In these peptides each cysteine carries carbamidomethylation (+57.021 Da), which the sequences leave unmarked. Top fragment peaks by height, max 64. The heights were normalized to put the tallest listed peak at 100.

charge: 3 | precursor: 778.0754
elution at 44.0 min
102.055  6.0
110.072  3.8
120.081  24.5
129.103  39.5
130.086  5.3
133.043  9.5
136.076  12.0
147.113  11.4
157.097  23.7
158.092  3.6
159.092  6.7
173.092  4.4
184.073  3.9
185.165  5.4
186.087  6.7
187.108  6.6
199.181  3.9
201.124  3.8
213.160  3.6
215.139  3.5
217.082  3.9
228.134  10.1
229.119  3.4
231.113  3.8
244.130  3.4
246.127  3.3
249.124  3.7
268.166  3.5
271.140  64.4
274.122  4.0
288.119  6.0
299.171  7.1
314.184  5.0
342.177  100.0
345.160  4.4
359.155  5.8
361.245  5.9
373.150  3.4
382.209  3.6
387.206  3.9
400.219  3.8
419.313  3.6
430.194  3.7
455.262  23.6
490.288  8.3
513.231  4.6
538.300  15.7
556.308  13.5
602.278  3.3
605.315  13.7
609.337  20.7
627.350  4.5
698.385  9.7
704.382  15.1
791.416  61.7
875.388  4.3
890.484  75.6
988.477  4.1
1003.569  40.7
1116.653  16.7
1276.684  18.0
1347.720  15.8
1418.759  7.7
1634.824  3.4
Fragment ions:
ion	m/z
imm. E	102.055
a1	129.103
y1-NH3	130.086
imm. C(cam)	133.043
y1	147.113
b1	157.097
int. NA-CO	158.092
int. TA	173.092
int. IV-CO	185.165
int. NA	186.087
int. VS	187.108
int. IV	213.160
int. LT	215.139
int. SE	217.082
int. TAA	244.130
int. CL-CO	246.127
b2	271.140
int. CL	274.122
int. ASE	288.119
int. NAL	299.171
a3	314.184
b3	342.177
int. ACL	345.160
int. AASE	359.155
y3	361.245
y7-H2O++	387.206
int. NALT	400.219
b4	455.262
y4	490.288
b5-H2O	538.300
b5	556.308
y5	605.315
b6-H2O	609.337
b6	627.350
b7	698.385
y6	704.382
y7	791.416
y8	890.484
y9	1003.569
y10	1116.653
y11	1276.684
y12	1347.720
y13	1418.759
y15	1634.824
Best candidate: (+43.01)-INALTAASEAACLIVSVDETIK
Confidence: confident
Modifications: carbamylation on the N-terminus; Calculated monoisotopic mass: 2331.1992 Da; Error: +2.2 ppm; Explained intensity: 86%; Bonds covered: 19 of 21; Source protein: T-complex protein 1 subunit eta (CCT7, Q99832); Residues: 500-521; Protein's organism: Homo sapiens; Measured neutral mass: 2331.204 Da; Residues the ladder does not order: S8-E9, T20-I21

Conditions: The sample derives from Homo sapiens. Sample conditions: material: blood plasma; clinical group: obesity; extract: undepleted plasma digest. Proteins were subjected to digestion with trypsin. Peptides were fragmented with HCD.